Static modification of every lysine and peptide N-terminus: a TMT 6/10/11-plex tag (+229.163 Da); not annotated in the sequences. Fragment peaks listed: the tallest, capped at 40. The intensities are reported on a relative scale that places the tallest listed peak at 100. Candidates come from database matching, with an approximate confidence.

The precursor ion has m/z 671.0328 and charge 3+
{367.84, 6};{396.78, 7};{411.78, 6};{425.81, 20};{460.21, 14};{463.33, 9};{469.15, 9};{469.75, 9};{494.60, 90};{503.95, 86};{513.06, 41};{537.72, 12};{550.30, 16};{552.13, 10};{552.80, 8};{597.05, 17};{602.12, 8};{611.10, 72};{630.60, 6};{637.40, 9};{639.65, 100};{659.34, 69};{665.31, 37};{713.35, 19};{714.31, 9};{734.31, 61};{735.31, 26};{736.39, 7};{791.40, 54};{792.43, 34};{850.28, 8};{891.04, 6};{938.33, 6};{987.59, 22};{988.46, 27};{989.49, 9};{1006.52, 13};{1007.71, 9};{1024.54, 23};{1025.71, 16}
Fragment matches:
- 639.65: b11²⁺
- 494.60: y8²⁺
- 503.95: b8-H2O²⁺
- 611.10: b10²⁺
- 734.31: y5
- 791.40: y6
- 513.06: b8²⁺ or b3
- 665.31: prec-H2O³⁺
- 792.43: y6 isotope
- 735.31: y5 isotope
- 1024.54: b8
- 987.59: y8
- 425.81: b6²⁺
- 713.35: b5
- 1025.71: b8 isotope
- 550.30: y3
- 1006.52: b8-H2O
- 537.72: y9²⁺
- 463.33: y2
- 637.40: y4
- 469.75: b7²⁺
- 1007.71: b8-H2O isotope
- 714.31: b5 isotope
- 850.28: b6
- 367.84: y5²⁺
Candidate sequences:
#1 PEGSLHSSPVGPSSSK [99%]
Modified residues: only the fixed ones
Elemental formula: C81[13C]8H145N21[15N]2O29
Matched intensity: 79%
Cleavages seen: 9 of 15
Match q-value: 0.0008
Source protein: Zinc finger CCCH domain-containing protein 4 (ZC3H4, Q9UPT8)
Residues whose order the peaks leave open: P1-L5, P9-V10, S15-K16

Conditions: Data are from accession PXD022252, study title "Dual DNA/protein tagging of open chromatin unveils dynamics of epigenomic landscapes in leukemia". Source species: Homo sapiens. Conditions of this sample: material: nuclear lysate; extract: streptavidin enrichment of biotin-tagged chromatin proteins. The digestion used trypsin. Recorded with CID fragmentation (instrument: LTQ Orbitrap). Low-resolution MS/MS; allow 0.5 m/z on fragment masses.